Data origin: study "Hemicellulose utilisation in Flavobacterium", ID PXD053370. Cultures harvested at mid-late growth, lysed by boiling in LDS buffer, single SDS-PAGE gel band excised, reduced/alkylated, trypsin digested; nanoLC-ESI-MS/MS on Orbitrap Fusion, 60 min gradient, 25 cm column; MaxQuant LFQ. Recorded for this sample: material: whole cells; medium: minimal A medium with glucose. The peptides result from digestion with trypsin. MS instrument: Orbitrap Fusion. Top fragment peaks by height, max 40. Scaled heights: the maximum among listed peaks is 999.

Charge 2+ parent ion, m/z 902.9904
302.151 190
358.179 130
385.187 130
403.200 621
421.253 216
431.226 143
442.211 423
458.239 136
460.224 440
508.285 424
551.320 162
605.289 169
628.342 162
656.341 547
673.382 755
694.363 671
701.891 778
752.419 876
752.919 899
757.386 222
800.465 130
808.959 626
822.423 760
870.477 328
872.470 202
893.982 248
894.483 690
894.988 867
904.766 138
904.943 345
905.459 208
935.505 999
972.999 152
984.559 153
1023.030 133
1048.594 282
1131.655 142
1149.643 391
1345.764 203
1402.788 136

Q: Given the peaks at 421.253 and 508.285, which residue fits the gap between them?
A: Here the gap is 87.032, a match for serine (S) with its residue mass of 87.032.

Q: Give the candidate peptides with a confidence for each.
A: GMLTGPVTILQWSFVR (prob. 0.99)

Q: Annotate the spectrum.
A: {"b3+": 302.151, "b4-H2O+": 385.187, "b4+": 403.200, "y3+": 421.253, "b5-H2O+": 442.211, "b5+": 460.224, "y4+": 508.285, "a7+": 628.342, "b7+": 656.341, "y11++": 673.382, "y5+": 694.363, "y12++": 701.891, "y13++": 752.419, "y13++ 13C": 752.919, "b8+": 757.386, "y14++": 808.959, "y6+": 822.423, "b9+": 870.477, "precursor-H2O++": 893.982, "precursor-NH3++": 894.483, "precursor-NH3++ 13C": 894.988, "y7+": 935.505, "y8+": 1048.594, "y9+": 1149.643, "y11+": 1345.764, "y12+": 1402.788}

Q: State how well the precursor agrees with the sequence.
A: Referenced to the computed m/z of 902.9926, the error is -2.4 ppm.

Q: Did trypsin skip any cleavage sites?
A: No missed cleavages.

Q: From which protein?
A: 5-methyltetrahydropteroyltriglutamate--homocysteine methyltransferase (metE, A0A444W3I8, Flavobacterium anhuiense), residues 564 to 579.

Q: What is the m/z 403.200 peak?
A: m/z 403.200 = b4+; the first 4 residues (GMLT), charge 1+.